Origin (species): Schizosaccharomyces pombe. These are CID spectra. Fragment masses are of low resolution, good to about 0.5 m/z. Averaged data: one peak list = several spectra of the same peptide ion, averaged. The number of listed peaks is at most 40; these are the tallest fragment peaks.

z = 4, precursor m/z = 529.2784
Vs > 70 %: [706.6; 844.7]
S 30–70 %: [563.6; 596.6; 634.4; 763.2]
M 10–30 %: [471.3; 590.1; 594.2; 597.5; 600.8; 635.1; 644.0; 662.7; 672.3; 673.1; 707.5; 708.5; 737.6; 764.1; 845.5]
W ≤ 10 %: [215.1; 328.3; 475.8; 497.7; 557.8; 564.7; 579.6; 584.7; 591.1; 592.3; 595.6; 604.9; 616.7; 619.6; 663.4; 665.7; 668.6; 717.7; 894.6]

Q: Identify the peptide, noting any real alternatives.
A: VDIVYISSTHPQHYEVVK, secure, 99%

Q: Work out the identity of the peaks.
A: b2 at 215.1, y12^3 at 471.3, y14^3 at 563.6, y15^3 at 596.6, y10^2 at 619.6, y16^3 at 634.4, y12^2 at 706.6, y13^2 at 763.2, y14^2 at 844.7

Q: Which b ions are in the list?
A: b2.